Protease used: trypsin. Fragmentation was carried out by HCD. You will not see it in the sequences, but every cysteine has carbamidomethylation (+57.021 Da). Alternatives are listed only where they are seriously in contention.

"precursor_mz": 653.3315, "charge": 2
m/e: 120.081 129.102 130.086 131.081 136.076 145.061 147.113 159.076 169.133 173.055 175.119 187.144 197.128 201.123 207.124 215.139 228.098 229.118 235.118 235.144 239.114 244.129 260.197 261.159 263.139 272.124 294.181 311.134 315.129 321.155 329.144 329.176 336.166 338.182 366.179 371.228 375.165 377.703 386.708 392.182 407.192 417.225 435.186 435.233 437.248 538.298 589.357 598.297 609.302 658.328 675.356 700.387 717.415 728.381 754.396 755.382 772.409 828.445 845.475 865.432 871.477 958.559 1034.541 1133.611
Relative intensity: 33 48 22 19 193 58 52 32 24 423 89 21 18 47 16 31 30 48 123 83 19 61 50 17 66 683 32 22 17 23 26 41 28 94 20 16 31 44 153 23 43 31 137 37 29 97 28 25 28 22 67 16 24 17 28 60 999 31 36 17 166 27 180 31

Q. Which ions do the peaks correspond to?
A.
Imm-Y: 136.076
a1: 145.061
int(VP-CO): 169.133
b1: 173.055
y1: 175.119
int(VP): 197.128
int(TV): 201.123
int(PH-CO): 207.124
int(PH): 235.118
int(VY-CO): 235.144
int(HT): 239.114
a2: 244.129
int(VY): 263.139
b2: 272.124
y2-NH3: 321.155
y5-H2O(2+): 329.176
int(PHT): 336.166
y2: 338.182
y6-H2O(2+): 377.703
y6(2+): 386.708
a3: 407.192
b3: 435.186
int(VPHT): 435.233
y3: 437.248
y4: 538.298
int(PHTVY): 598.297
y5-NH3: 658.328
y5: 675.356
y6-H2O: 754.396
y6-NH3: 755.382
y6: 772.409
y7: 871.477
y8: 1034.541
y9: 1133.611

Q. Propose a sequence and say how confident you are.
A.
* [Carbamyl]-EVYVPHTVYR	99%

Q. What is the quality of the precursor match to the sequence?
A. The m/z should be 653.3329 in theory, so the error is -2.2 ppm.

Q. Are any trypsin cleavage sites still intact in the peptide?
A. No, none.